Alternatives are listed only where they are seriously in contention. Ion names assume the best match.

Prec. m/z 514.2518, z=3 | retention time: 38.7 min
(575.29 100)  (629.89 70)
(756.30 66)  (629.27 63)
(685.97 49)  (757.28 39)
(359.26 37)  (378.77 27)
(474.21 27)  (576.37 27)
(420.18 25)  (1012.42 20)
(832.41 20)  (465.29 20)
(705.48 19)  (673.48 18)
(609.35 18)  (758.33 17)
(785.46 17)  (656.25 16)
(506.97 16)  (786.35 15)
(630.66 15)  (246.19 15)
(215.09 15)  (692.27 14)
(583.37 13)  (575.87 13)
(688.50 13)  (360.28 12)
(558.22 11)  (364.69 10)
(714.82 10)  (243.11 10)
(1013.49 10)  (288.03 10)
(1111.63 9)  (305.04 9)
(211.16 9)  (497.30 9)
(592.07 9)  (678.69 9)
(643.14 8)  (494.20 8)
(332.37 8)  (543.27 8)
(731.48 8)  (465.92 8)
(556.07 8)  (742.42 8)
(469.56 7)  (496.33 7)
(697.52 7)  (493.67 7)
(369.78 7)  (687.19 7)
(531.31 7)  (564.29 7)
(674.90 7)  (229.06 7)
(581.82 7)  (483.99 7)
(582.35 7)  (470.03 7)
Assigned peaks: 359.26 [y3 +AIR], 474.21 [y4 +D], 575.29 [y5 +T], 688.50 [y6 +L], 785.46 [y7 +P], 714.82 [y12^2], 243.11 [b2 +LE], 494.20 [b4 +NH], 609.35 [b5 +D], 305.04 [b5^2], 756.30 [b6 +M[Oxidation]], 378.77 [b6^2], 483.99 [b8^2 +PL], 705.48 [y12-H2O^2], 369.78 [b6-H2O^2], 674.90 [b12-H2O^2], 215.09 [a2], 360.28 [y3 13C], 757.28 [b6 13C]
Peptide candidates:
1. LENHDM[Oxidation]PLTDAIR 0.99
Modifications: oxidation on M6; Precursor mass error: -1.0 ppm; Share of listed intensity explained: 40%; Backbone bonds with an ion: 9 of 12; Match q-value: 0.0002

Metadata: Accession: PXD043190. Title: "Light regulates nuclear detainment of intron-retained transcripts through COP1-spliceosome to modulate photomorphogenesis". Taxon: Arabidopsis thaliana. Recorded for this sample: genotype: DCS6 overexpression (YFP tag); treatment: immunoprecipitation bait DCS6 (YFP tag). Digestion of the proteins employed trypsin. Acquired on Orbitrap Fusion with HCD. Fragment tolerance: 0.5 m/z.